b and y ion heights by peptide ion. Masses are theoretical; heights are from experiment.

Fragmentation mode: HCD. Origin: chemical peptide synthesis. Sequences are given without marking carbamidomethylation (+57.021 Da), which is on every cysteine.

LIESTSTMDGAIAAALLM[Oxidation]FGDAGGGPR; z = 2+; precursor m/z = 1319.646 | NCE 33
'1660.848': 17 y18
'1532.789': 34 y16
'1419.705': 60 y15
'1348.668': 40 y14
'1277.631': 35 y13
'1206.594': 28 y12
'1093.510': 30 y11
'980.425': 23 y10
'833.390': 43 y9
'686.322': 26 y8
'629.300': 11 y7
'514.273': 100 y6
'443.236': 19 y5
'356.218': 21 b3
'227.175': 32 b2
'175.119': 24 y1

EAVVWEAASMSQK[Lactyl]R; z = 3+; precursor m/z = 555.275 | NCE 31
'1265.594': 1 y10
'1079.515': 9 y9
'950.472': 26 y8
'943.452': 2 b9
'879.435': 28 y7
'856.420': 7 b8
'808.398': 67 y6
'785.383': 19 b7
'732.369': 3 y12(2+)
'721.366': 40 y5
'714.346': 16 b6
'590.326': 100 y4
'585.303': 9 b5
'540.261': 3 y9(2+)
'503.294': 25 y3
'440.221': 7 y7(2+)
'404.703': 5 y6(2+)
'399.224': 12 b4
'375.235': 13 y2
'361.187': 4 y5(2+)
'300.155': 16 b3
'295.666': 8 y4(2+)
'201.087': 25 b2
'175.119': 33 y1

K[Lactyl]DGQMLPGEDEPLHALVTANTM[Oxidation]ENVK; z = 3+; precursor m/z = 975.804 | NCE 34
'1306.667': 34 y12
'1235.630': 54 y11
'1147.570': 36 y21(2+)
'1091.028': 100 y20(2+)
'1023.478': 33 y9
'632.271': 28 b5
'501.230': 43 b4
'373.172': 43 b3
'360.224': 47 y3
'316.150': 100 b2
'147.113': 27 y1

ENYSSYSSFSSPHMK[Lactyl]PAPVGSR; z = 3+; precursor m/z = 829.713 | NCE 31
'1743.848': 1 y16
'1656.816': 2 y15
'1422.716': 6 y13
'1335.684': 5 y12
'1248.652': 26 y11
'1122.523': 12 y20(2+)
'1040.991': 22 y19(2+)
'1014.540': 22 y9
'997.475': 27 y18(2+)
'953.959': 44 y17(2+)
'951.404': 1 b16(2+)
'883.500': 25 y8
'872.428': 50 y16(2+)
'828.912': 34 y15(2+)
'802.820': 2 b14(2+)
'785.396': 25 y14(2+)
'744.284': 2 b6
'711.862': 7 y13(2+)
'683.383': 83 y7
'668.346': 14 y12(2+)
'624.830': 38 y11(2+)
'586.331': 6 y6
'581.220': 8 b5
'576.303': 10 y10(2+)
'515.294': 25 y5
'407.156': 21 b3
'342.195': 6 y7(2+)
'319.172': 14 y3
'262.151': 10 y2
'244.093': 74 b2
'175.119': 100 y1

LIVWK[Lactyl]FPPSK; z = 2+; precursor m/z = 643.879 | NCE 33
'1060.583': 20 y8
'961.514': 28 y7
'775.435': 15 y6
'575.319': 23 y5
'481.261': 9 y7(2+)
'428.250': 100 y4
'331.198': 6 y3
'227.175': 39 b2
'147.113': 19 y1

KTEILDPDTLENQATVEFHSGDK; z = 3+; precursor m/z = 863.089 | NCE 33
'1461.661': 16 y13
'1369.685': 12 b12
'1332.618': 24 y12
'1255.642': 35 b11
'1218.575': 10 y11
'1126.599': 28 b10
'1091.537': 44 b19(2+)
'1090.516': 91 y10
'1019.479': 100 y9
'1013.515': 60 b9
'1001.953': 6 y18(2+)
'918.432': 47 y8
'912.467': 49 b8
'819.363': 67 y7
'749.375': 13 b13(2+)
'700.388': 100 b6
'690.321': 44 y6
'685.346': 6 b12(2+)
'585.361': 34 b5
'545.762': 5 y10(2+)
'543.252': 48 y5
'510.243': 5 y9(2+)
'507.261': 15 b9(2+)
'472.277': 18 b4
'459.719': 7 y8(2+)
'406.193': 42 y4
'359.193': 8 b3
'319.161': 8 y3
'147.113': 23 y1

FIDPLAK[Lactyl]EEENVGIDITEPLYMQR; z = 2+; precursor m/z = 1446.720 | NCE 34
'1435.725': 36 y12
'1265.620': 34 y10
'1150.593': 26 y9
'1037.508': 17 y8
'936.461': 18 y7
'807.418': 100 y6
'434.218': 21 y3
'376.187': 12 b3
'303.178': 14 y2
'261.160': 10 b2
'175.119': 28 y1